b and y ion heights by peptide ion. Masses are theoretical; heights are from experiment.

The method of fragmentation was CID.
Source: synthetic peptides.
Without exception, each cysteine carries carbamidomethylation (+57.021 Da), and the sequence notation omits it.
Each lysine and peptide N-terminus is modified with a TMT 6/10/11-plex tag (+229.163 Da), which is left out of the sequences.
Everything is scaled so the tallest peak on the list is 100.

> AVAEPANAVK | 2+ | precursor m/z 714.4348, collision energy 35
301.207   20.0 (b1),
376.276   27.0 (y1),
400.276   26.0 (b2),
471.313   26.0 (b3),
475.344   11.0 (y2),
546.381   9.0 (y3),
600.355   83.0 (b4),
660.424   9.0 (y4),
697.408   6.0 (b5),
731.461   4.0 (y5),
768.445   5.0 (b6),
828.514   100.0 (y6),
882.488   7.0 (b7),
953.525   11.0 (b8),
957.557   15.0 (y7),
1028.594   28.0 (y8),
1052.594   15.0 (b9),
1127.662   15.0 (y9)

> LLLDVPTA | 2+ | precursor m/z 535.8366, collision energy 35
191.103   1.0 (y2),
288.155   53.0 (y3),
387.224   2.0 (y4),
569.422   1.0 (b3),
684.449   4.0 (b4),
783.518   100.0 (b5)

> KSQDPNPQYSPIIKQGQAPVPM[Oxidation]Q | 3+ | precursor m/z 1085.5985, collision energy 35
391.165   12.0 (y3),
459.276   10.0 (b4++),
564.824   2.0 (b6++),
587.428   4.0 (b1),
658.323   2.0 (y6),
677.380   4.0 (b8++),
758.912   5.0 (b9++),
802.519   5.0 (b3),
907.496   5.0 (b12++),
917.546   14.0 (b4),
964.038   5.0 (b13++),
971.461   2.0 (y9),
1015.551   1.0 (y16++),
1064.077   11.0 (y17++),
1128.641   6.0 (b6),
1142.667   9.0 (b14++),
1169.625   3.0 (y19++),
1206.696   8.0 (b15++),
1235.207   3.0 (b16++),
1299.236   16.0 (b17++),
1328.719   3.0 (y10),
1334.684   42.0 (y22++),
1353.753   1.0 (b8),
1383.281   2.0 (b19++),
1432.816   100.0 (b20++),
1516.816   2.0 (b9),
1603.848   2.0 (b10),
1651.940   2.0 (y13),
1738.972   2.0 (y14)

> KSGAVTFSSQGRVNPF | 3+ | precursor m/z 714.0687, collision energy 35
263.139   12.0 (y2),
294.218   2.0 (b1++),
337.734   2.0 (b2++),
366.244   8.0 (b3++),
377.182   2.0 (y3),
401.763   29.0 (b4++),
409.219   1.0 (y7++),
451.297   32.0 (b5++),
452.735   2.0 (y8++),
501.821   44.0 (b6++),
575.355   25.0 (b7++),
587.428   4.0 (b1),
618.871   24.0 (b8++),
620.309   4.0 (y11++),
632.352   6.0 (y5),
662.387   10.0 (b9++),
669.844   1.0 (y12++),
674.460   2.0 (b2),
689.373   14.0 (y6),
726.417   8.0 (b10++),
731.482   2.0 (b3),
754.927   6.0 (b11++),
802.519   7.0 (b4),
817.432   9.0 (y7),
832.978   14.0 (b12++),
882.512   14.0 (b13++),
901.587   10.0 (b5),
904.464   21.0 (y8),
939.534   100.0 (b14++),
988.060   1.0 (b15++),
991.496   58.0 (y9),
1002.635   6.0 (b6),
1138.564   15.0 (y10),
1149.703   2.0 (b7),
1239.612   15.0 (y11),
1338.680   3.0 (y12),
1409.717   1.0 (y13),
1466.739   1.0 (y14),
1553.771   2.0 (y15)

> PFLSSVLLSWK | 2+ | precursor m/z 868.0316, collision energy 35
327.223   2.9 (b1),
376.276   92.9 (y1),
438.281   1.4 (y5++),
474.291   64.3 (b2),
487.815   4.3 (y6++),
531.331   5.7 (y7++),
562.355   61.4 (y2),
574.847   2.9 (y8++),
587.375   70.0 (b3),
631.390   10.0 (y9++),
649.387   100.0 (y3),
674.407   68.6 (b4),
704.924   21.4 (y10++),
761.440   82.9 (b5),
762.471   88.6 (y4),
860.508   10.0 (b6),
875.555   48.6 (y5),
973.592   67.1 (b7),
974.624   61.4 (y6),
1061.656   57.1 (y7),
1086.676   70.0 (b8),
1148.688   94.3 (y8),
1173.708   34.3 (b9),
1261.772   25.7 (y9),
1359.787   15.7 (b10),
1408.840   11.4 (y10)

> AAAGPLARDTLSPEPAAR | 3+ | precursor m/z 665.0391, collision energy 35
301.207   6.0 (b1),
372.244   7.0 (b2),
414.246   66.0 (y4),
443.282   7.0 (b3),
469.293   9.0 (b8++),
500.303   13.0 (b4),
526.806   29.0 (b9++),
543.289   1.0 (y5),
577.330   5.0 (b10++),
597.356   1.0 (b5),
606.820   1.0 (y11++),
633.872   7.0 (b11++),
640.341   18.0 (y6),
642.339   6.0 (y12++),
677.388   17.0 (b12++),
710.440   10.0 (b6),
725.914   3.0 (b13++),
727.373   14.0 (y7),
747.407   2.0 (y14++),
775.918   24.0 (y15++),
781.477   12.0 (b7),
790.436   100.0 (b14++),
811.436   11.0 (y16++),
838.962   4.0 (b15++),
840.457   6.0 (y8),
846.955   10.0 (y17++),
874.481   13.0 (b16++),
909.999   29.0 (b17++),
941.505   14.0 (y9),
1056.532   7.0 (y10),
1266.737   2.0 (b11),
1353.769   1.0 (b12)